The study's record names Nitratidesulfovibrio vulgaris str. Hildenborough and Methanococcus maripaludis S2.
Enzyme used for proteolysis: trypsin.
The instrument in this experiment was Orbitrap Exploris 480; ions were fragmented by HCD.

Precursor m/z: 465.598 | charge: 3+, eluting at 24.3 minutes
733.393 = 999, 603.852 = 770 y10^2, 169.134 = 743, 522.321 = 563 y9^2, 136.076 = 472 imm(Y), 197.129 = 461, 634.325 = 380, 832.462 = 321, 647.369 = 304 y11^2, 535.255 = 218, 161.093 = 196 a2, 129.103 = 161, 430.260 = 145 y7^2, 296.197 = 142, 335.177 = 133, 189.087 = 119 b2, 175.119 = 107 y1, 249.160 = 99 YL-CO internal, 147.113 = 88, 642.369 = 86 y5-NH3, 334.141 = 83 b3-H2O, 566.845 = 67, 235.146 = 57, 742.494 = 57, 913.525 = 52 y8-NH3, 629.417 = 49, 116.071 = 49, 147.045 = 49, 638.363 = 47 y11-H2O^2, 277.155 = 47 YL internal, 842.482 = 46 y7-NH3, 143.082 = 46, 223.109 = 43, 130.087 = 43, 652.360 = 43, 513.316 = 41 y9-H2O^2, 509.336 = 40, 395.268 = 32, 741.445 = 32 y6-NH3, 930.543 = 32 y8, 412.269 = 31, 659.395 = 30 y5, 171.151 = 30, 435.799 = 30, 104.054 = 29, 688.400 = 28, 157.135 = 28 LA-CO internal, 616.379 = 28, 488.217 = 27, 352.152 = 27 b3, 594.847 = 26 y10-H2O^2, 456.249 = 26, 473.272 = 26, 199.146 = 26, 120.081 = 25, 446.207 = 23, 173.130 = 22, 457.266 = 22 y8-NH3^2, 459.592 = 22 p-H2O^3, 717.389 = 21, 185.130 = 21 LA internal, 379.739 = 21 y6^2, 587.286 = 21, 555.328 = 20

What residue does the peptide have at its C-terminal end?
Arginine [R].

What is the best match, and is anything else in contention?
TSYLATVSQLRR (confidence 99%)